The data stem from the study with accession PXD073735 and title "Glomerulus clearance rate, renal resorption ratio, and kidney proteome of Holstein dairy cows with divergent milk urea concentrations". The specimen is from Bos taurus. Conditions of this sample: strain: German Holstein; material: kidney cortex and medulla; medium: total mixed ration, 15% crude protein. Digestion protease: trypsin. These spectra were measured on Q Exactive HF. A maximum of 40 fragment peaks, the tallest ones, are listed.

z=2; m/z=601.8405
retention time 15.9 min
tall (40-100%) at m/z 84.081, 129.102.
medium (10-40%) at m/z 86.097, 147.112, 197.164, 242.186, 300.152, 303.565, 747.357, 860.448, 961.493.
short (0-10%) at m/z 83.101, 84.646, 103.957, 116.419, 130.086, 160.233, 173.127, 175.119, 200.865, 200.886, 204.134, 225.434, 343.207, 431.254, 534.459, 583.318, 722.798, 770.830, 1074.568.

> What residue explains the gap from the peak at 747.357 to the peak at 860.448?
For a gap of 113.091, the match is leucine or isoleucine (L/I), with residue mass 113.084.

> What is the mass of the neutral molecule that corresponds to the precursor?
The value is 1201.666 Da, the product of (m/z − 1.00728) and 2.

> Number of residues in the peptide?
The peptide is 11 residues long.

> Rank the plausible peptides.
KITIGQANTEK
Reliability: very high
Other candidates: none

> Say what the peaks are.
y1-H2O 129.102 | Imm-K-NH3 84.081 | y9 961.493 | Imm-L/I 86.097 | y7 747.357 | y1 147.112 | y8 860.448 | b2 242.186 | y10 1074.568 | y1-NH3 130.086